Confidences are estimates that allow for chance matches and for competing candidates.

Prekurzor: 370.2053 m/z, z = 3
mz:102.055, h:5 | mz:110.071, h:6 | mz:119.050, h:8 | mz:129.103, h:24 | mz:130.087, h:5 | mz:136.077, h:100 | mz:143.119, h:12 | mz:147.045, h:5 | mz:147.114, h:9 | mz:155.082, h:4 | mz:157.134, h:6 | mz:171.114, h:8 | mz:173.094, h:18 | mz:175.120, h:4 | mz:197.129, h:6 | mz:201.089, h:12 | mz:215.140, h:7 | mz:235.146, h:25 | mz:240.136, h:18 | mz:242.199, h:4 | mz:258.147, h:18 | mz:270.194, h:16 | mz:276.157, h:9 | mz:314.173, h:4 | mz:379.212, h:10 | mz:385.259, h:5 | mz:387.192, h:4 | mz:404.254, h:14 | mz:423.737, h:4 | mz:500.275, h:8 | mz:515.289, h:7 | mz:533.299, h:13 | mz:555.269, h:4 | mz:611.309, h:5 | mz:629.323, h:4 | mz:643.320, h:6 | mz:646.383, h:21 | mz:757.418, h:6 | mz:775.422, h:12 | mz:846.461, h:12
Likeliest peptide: YVAEIEKEK (0.99)
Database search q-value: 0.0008
Protein: Proteasome subunit alpha type-7 (PSMA7, O14818)
Position in protein: 228-236
Species: Homo sapiens
Neutral mass: 1107.594 Da
Stretches of unproven order: Y1-V2
Marked peaks:
102.06,Imm-E
129.10,y1-18
130.09,y1-17
136.08,Imm-Y
143.12,internal VA-28
147.11,y1
171.11,internal VA
173.09,internal AE-28
201.09,internal AE
235.15,a2
258.15,y2-18
276.16,y2
314.17,internal AEI
379.21,y6-18^2+
387.19,internal EKE
404.25,y3
423.74,y7^2+
500.28,internal EIEK
515.29,y4-18
533.30,y4
646.38,y5
757.42,y6-18
775.42,y6
846.46,y7

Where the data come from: The origin of the sample is Homo sapiens. Sample conditions: strain: RKO; material: cell lysate; health: colorectal cancer; treatment: glyceraldehyde 3-phosphate. For digestion, trypsin was used. Fragment spectra were generated by HCD and measured on Orbitrap Fusion Lumos.